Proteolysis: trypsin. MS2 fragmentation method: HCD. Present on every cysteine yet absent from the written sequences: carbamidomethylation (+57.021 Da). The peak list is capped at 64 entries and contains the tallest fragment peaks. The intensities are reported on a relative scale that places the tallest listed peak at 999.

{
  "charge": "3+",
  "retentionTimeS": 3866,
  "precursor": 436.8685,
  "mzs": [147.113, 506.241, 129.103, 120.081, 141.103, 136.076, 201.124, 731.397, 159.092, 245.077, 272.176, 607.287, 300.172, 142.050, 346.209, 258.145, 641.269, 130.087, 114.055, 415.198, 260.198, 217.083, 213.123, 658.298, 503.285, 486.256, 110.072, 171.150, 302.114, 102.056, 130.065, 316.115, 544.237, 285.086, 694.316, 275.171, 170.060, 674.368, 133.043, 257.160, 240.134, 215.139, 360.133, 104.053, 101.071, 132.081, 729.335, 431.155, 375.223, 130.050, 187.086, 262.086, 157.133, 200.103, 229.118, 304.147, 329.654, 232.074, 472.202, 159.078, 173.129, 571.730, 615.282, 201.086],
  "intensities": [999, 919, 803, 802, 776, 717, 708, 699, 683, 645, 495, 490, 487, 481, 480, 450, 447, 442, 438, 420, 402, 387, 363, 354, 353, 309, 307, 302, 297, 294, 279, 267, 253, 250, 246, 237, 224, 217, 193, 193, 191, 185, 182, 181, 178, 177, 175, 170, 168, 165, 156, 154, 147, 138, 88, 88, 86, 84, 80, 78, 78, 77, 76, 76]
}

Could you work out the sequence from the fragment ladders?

A precursor at m/z 436.8685 with charge 3+ means a neutral mass of 1307.584 Da.

The y series goes from the C-terminus, and its starting value is water plus a proton (19.018):
y1 147.113: +128.095 = K
y2 275.171: +128.058 = Q
y3 346.209: +71.038 = A
y4 506.241: +160.032 = C(+57.02)
y5 607.287: +101.046 = T
y6 694.316: +87.029 = S
From the last y ion up to MH+: 614.27 = residues not identified by this step

In the b series, reading runs from the N-terminus and begins at a proton (1.007):
b2 300.172: +299.165 = perhaps L/I + W (order unknown)
b3 415.198: +115.026 = D
b4 544.237: +129.039 = E
b5 615.282: +71.045 = A

Reading, N- to C-terminus: [299.165]DEASTCAQK (unresolved stretches are given as masses).

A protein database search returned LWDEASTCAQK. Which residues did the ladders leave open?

299.165 Da is LW, whose residues add up to 299.163.
Total: 1307.582 Da calculated, 1307.584 Da from the precursor.

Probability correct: 99%
Fragment matches: 147.113 is y1; 275.171 is y2; 346.209 is y3; 506.241 is y4; 607.287 is y5; 304.147 is y5^2+; 694.316 is y6; 300.172 is b2; 415.198 is b3; 544.237 is b4; 615.282 is b5; 129.103 is y1-18; 130.087 is y1-17; 257.160 is y2-18; 258.145 is y2-17; 272.176 is a2; 316.115 is DEA internal; 360.133 is CAQ internal; 431.155 is WDE internal; 101.071 is immonium Q; 102.056 is immonium E; 133.043 is immonium C(cam); 159.092 is immonium W